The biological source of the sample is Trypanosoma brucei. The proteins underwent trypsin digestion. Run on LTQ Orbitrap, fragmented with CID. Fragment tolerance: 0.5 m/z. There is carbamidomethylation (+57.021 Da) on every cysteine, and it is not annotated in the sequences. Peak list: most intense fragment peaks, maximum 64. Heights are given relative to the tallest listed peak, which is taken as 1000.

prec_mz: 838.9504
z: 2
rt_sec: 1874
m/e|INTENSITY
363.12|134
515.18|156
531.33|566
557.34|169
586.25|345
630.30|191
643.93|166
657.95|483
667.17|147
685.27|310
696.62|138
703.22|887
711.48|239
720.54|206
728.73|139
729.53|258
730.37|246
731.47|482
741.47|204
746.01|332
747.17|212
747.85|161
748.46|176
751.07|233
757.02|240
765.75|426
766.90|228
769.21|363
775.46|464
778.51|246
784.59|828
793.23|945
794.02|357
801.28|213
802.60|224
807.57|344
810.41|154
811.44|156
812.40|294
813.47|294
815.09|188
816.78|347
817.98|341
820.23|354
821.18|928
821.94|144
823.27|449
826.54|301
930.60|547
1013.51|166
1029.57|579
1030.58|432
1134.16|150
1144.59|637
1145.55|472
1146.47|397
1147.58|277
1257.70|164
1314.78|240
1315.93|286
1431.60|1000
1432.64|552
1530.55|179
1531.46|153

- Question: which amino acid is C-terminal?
  K, that is, lysine.

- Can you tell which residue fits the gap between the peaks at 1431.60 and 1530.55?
  Gap of 98.95 observed, consistent with residue mass 99.07 for valine (V).

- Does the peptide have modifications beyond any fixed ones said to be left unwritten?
  None to report.

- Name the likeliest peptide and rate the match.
  NTFGIDVVKGDVADVK - 99%

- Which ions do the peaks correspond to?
  531.33 (y5) | 703.22 (y7) | 930.60 (y9) | 1029.57 (y10) | 1144.59 (y11) | 1257.70 (y12) | 1314.78 (y13) | 657.95 (y13^2+) | 731.47 (y14^2+) | 363.12 (b3) | 1431.60 (b14) | 1530.55 (b15) | 813.47 (y8-18) | 630.30 (b6-18) | 729.53 (b7-18) | 1013.51 (b10-18) | 515.18 (b5-18 or y10^2+) | 1030.58 (y10 iso1) | 1145.55 (y11 iso1) | 1432.64 (b14 iso1) | 1531.46 (b15 iso1)